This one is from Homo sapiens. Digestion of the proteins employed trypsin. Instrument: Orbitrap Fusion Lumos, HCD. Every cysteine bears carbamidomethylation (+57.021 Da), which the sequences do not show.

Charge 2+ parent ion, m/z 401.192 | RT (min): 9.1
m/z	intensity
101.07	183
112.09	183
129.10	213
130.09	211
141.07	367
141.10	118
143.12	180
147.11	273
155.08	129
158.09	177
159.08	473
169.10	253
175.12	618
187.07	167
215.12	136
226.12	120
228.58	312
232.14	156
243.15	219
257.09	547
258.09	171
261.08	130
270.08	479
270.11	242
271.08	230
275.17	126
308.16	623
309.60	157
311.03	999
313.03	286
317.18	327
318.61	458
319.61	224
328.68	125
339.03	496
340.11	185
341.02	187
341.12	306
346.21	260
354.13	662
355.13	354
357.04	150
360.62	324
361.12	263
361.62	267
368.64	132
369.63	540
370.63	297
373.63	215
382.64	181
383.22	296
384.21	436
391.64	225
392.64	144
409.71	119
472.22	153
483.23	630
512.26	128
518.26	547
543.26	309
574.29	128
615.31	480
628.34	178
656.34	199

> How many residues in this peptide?
Its length is 9 residues.

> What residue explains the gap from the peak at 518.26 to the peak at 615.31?
The gap equals 97.05 and corresponds to proline (P), which has a residue mass of 97.05.

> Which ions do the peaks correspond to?
147.11 y1+ +K; 275.17 y3+ +GA; 346.21 y4+ +A; 518.26 y6+ +GD; 615.31 y7+ +P; 308.16 y7++; 187.07 b2+ +GE; 129.10 y1-H2O+; 130.09 y1-NH3+; 159.08 a2+

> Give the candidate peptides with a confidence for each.
1) GEPGDAGAK | fairly high

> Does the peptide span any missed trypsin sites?
None.